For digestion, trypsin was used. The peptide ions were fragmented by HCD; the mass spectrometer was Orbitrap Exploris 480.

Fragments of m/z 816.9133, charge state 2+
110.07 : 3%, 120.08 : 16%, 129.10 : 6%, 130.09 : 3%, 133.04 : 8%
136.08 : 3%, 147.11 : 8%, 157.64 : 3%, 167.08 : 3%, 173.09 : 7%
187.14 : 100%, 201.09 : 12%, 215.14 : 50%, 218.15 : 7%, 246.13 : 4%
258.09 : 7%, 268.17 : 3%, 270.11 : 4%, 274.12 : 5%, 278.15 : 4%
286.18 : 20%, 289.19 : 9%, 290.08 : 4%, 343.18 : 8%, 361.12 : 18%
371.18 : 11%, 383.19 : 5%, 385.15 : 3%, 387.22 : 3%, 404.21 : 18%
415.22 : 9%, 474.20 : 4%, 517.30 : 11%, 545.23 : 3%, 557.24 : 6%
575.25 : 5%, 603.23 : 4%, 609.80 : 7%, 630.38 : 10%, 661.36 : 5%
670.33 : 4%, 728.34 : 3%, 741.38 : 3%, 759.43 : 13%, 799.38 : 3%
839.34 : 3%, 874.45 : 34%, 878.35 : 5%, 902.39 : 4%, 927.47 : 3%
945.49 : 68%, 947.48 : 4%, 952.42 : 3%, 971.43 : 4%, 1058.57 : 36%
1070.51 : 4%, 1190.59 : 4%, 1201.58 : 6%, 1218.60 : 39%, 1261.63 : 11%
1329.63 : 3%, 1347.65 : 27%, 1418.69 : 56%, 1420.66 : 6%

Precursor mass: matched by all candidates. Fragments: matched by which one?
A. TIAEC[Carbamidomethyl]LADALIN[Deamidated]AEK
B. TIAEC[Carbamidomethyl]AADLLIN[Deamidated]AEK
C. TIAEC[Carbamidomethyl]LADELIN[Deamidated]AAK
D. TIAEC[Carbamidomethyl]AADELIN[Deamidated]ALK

TIAEC[Carbamidomethyl]LADELIN[Deamidated]AAK, candidate C.

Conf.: high, 99%
Marked peaks: [(129.10, "y1-H2O"), (130.09, "y1-NH3"), (133.04, "immonium C(cam)"), (147.11, "y1"), (173.09, "int AE-CO"), (187.14, "a2"), (201.09, "int AE"), (215.14, "b2"), (218.15, "y2"), (246.13, "int C[Carbamidomethyl]L-CO"), (268.17, "b3-H2O"), (274.12, "int C[Carbamidomethyl]L"), (286.18, "b3"), (289.19, "y3"), (290.08, "int EC[Carbamidomethyl]"), (361.12, "int AEC[Carbamidomethyl]"), (387.22, "a4"), (404.21, "y4"), (415.22, "b4"), (474.20, "int IAEC[Carbamidomethyl]"), (517.30, "y5"), (557.24, "b5-H2O"), (575.25, "b5"), (609.80, "y11++"), (630.38, "y6"), (670.33, "b6-H2O"), (759.43, "y7"), (874.45, "y8"), (927.47, "y9-H2O"), (945.49, "y9"), (1058.57, "y10"), (1201.58, "y11-NH3"), (1218.60, "y11"), (1329.63, "y12-H2O"), (1347.65, "y12"), (1418.69, "y13")]